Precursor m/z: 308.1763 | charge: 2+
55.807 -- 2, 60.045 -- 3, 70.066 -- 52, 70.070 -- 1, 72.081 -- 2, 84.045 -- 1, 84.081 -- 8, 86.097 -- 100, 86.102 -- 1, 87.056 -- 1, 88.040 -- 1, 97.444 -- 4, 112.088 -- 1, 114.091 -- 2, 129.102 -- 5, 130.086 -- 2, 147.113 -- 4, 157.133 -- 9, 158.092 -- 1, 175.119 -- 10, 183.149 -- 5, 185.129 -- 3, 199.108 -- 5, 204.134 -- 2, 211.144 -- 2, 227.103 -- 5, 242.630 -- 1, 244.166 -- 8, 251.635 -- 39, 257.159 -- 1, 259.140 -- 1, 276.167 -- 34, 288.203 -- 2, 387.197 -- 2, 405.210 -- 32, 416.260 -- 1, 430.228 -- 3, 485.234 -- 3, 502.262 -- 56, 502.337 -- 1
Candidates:
- LSGPGGK (likely)
Measured neutral mass: 614.338 Da
Peak labels:
55.807 -- 2 = unknown, 60.045 -- 3 = immonium S, 70.066 -- 52 = immonium P, 70.070 -- 1 = unknown, 72.081 -- 2 = unknown, 84.045 -- 1 = unknown, 84.081 -- 8 = immonium K-NH3, 86.097 -- 100 = immonium L/I, 86.102 -- 1 = unknown, 87.056 -- 1 = unknown, 88.040 -- 1 = unknown, 97.444 -- 4 = unknown, 112.088 -- 1 = unknown, 114.091 -- 2 = unknown, 129.102 -- 5 = y1-H2O, 130.086 -- 2 = y1-NH3, 147.113 -- 4 = y1, 157.133 -- 9 = unknown, 158.092 -- 1 = unknown, 175.119 -- 10 = unknown, 183.149 -- 5 = unknown, 185.129 -- 3 = unknown, 199.108 -- 5 = unknown, 204.134 -- 2 = y2, 211.144 -- 2 = unknown, 227.103 -- 5 = unknown, 242.630 -- 1 = y6-H2O^2+, 244.166 -- 8 = unknown, 251.635 -- 39 = y6^2+, 257.159 -- 1 = unknown, 259.140 -- 1 = unknown, 276.167 -- 34 = unknown, 288.203 -- 2 = unknown, 387.197 -- 2 = unknown, 405.210 -- 32 = unknown, 416.260 -- 1 = unknown, 430.228 -- 3 = unknown, 485.234 -- 3 = y6-NH3, 502.262 -- 56 = y6, 502.337 -- 1 = unknown

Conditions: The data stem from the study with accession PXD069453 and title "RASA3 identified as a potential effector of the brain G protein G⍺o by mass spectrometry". The biological material was derived from Mus musculus. Sample conditions: material: whole brain lysate immunoprecipitate; treatment: control IgG IP; extract: gel plug in-gel tryptic digest. The protease here was trypsin. Acquisition: HCD on Q Exactive Plus.